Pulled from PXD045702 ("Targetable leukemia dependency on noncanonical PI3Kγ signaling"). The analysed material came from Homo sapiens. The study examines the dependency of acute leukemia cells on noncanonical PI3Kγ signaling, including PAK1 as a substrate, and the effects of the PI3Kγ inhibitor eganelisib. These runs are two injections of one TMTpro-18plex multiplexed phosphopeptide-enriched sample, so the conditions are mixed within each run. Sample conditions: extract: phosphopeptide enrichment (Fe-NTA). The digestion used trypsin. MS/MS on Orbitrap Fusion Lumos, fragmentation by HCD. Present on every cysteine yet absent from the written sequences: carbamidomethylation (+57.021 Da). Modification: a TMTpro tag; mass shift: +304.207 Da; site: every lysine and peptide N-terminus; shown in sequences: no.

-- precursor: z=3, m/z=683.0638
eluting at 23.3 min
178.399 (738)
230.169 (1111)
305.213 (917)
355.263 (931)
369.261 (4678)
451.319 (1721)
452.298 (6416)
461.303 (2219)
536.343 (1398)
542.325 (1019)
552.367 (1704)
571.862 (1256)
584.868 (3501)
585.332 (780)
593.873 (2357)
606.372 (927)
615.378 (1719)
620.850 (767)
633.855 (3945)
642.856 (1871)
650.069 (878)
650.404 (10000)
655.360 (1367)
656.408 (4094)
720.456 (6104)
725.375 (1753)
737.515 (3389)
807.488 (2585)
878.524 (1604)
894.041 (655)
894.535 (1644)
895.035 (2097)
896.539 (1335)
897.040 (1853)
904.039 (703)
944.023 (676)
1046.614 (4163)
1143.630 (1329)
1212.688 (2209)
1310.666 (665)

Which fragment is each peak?
650.40: precursor-H3PO4+++, 452.30: b3-H3PO4++, 720.46: y4, 369.26: b1++, 1046.61: y8, 737.52: b1, 807.49: y5, 1212.69: y10-H3PO4, 451.32: y1, 615.38: b7-H3PO4++, 552.37: y2, 878.52: y6, 536.34: b5-H3PO4++, 655.36: b7-H2O++, 571.86: b6-H3PO4++, 606.37: y3-NH3, 305.21: cleaved tag, 585.33: b5++, 620.85: b6++, 1310.67: y10

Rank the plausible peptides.
KPS[Phospho]PAASPATK (secure)

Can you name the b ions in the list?
b1, b5 and b6.